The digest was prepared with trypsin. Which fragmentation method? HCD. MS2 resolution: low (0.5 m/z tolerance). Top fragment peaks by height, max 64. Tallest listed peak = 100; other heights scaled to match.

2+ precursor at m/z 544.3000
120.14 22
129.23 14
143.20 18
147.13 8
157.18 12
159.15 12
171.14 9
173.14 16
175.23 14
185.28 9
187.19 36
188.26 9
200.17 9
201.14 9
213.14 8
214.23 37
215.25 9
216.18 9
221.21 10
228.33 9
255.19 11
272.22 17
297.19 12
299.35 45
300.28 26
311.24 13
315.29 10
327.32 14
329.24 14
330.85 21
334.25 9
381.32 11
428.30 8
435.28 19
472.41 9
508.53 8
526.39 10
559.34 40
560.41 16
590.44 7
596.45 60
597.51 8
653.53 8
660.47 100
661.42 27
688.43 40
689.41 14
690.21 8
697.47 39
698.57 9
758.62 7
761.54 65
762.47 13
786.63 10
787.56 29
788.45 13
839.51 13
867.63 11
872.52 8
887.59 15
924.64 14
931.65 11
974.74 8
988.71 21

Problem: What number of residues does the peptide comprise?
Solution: Length: 10 residues.

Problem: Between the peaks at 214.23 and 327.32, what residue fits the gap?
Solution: The interval measures 113.09 and matches leucine or isoleucine (L/I), residue mass 113.08.

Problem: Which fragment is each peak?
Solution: 175.23 y1 +R | 435.28 y3 +IM(+15.99) | 660.47 y5 +PQ | 330.85 y5²⁺ | 761.54 y6 +T | 381.32 y6²⁺ | 931.65 y8 +GI | 988.71 y9 +G | 157.18 b2 +VG | 214.23 b3 +G | 327.32 b4 +I | 428.30 b5 +T | 653.53 b7 +PQ | 129.23 a2 | 299.35 a4 | 661.42 y5 M+1 | 762.47 y6 M+1

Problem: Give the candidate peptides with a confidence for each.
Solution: VGGITPQIM(+15.99)R
Probability: 0.99

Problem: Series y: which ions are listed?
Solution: y1, y3, y5, y6, y8 and y9.

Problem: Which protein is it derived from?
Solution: Polyribonucleotide nucleotidyltransferase (pnp, Q9RSR1), residues 515 to 524.

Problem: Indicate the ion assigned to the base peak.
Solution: m/z 660.47 is labelled y5, which refers to the last 5 residues (PQIMR), charge 1+.

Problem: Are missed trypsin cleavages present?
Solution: Zero.